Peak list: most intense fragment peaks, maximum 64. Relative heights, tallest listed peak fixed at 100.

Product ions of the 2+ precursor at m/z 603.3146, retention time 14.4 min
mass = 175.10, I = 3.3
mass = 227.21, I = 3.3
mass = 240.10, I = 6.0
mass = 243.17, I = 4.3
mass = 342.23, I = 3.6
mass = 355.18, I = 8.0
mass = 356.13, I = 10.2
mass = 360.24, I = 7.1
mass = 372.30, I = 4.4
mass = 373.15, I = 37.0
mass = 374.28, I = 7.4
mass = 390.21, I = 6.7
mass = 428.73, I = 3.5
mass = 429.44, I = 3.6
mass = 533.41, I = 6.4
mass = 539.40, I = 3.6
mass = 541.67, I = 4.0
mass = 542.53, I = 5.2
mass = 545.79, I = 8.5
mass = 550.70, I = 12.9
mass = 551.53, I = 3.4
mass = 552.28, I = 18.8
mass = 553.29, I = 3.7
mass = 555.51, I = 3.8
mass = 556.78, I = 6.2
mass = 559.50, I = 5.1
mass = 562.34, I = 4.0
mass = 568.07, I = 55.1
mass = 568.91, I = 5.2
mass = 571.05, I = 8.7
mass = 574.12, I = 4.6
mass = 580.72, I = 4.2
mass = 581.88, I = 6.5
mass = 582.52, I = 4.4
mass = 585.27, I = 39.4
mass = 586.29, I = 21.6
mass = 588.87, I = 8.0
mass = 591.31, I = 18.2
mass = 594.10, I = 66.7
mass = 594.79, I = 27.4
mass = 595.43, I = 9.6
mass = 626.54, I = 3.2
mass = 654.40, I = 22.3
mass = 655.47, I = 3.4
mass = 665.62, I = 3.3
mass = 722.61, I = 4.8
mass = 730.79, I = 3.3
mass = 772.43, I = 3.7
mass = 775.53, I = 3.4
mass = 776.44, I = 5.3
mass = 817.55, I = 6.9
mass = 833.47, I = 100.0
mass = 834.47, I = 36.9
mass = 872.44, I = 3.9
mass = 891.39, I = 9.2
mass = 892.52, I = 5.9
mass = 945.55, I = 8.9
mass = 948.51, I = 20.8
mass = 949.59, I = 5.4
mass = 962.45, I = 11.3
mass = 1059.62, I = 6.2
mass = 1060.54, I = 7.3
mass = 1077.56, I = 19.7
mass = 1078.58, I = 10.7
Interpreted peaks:
- b2-H2O+, 240.10
- y2-H2O+, 243.17
- b3-H2O+, 355.18
- b3-NH3+, 356.13
- y3-NH3+, 372.30
- b3+, 373.15
- b3+ isotope, 374.28
- y9++, 539.40
- y4+, 552.28
- y4+ isotope, 553.29
- p-H2O++, 594.10
- b6+, 654.40
- b6+ isotope, 655.47
- b7+, 817.55
- y7+, 833.47
- y7+ isotope, 834.47
- b8+, 945.55
- y8+, 948.51
- y8+ isotope, 949.59
- y9-NH3+, 1060.54
- y9+, 1077.56
- y9+ isotope, 1078.58
Suggested sequence: KEDPAIYQNK 0.99
Modified residues: none; Elemental formula: C53H84N14O18; Theoretical neutral mass: 1204.6088 Da; Share of listed intensity explained: 53%; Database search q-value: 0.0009; Precursor neutral mass: 1204.615 Da; Order not fixed by the main ion series: P4-I6, N9-K10

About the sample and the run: Source species: Staphylococcus aureus subsp. aureus str. Newman. The sample: strain: Newman; material: cells; medium: chemically defined medium without methionine; treatment: methionine addition after methionine deprivation; dose: 10 mM methionine; time: 60 min after methionine addition; method: Orbitrap Elite, label-free. Enzyme used for proteolysis: trypsin. Fragmentation was done with CID. Expect fragment mass errors of up to 0.5 m/z.